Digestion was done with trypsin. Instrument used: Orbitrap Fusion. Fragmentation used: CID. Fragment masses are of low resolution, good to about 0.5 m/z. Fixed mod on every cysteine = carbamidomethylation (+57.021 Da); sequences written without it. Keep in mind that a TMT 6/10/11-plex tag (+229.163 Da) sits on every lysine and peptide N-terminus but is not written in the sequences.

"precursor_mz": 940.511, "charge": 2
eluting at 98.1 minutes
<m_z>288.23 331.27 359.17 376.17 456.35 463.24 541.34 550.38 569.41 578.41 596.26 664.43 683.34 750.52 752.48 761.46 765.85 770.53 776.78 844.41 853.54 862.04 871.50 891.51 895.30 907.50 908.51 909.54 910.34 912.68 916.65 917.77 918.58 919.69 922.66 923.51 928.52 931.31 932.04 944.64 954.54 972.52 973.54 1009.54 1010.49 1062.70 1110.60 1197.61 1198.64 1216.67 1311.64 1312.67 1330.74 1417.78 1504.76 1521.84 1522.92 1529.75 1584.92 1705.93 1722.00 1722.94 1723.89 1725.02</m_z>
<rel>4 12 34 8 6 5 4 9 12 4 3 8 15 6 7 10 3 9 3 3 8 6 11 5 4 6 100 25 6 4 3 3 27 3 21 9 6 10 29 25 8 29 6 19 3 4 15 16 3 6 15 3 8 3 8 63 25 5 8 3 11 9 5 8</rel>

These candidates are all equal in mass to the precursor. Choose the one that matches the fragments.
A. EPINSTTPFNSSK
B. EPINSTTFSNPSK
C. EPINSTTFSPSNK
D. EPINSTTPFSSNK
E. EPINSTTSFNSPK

Final answer: A, EPINSTTPFNSSK.

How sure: high, 99%
Peak assignments:
y6+	908.51
y12+	1521.84
b1+	359.17
b7+	972.52
y6+ M+1	909.54
y12+ M+1	1522.92
y7+	1009.54
y9+	1197.61
y8+	1110.60
b4+	683.34
y10+	1311.64
b3+	569.41
a1+	331.27
b6+	871.50
y12++	761.46
p-H2O++	931.31
b5+	770.53
y3+	550.38
y4+	664.43
y1+	376.17
b6-H2O+	853.54
b12+	1504.76
b10+	1330.74
b7-H2O+	954.54
b7+ M+1	973.54
b9+	1216.67
b2+	456.35
y2+	463.24
y6-NH3+	891.51
a3+	541.34
y7+ M+1	1010.49
b11+	1417.78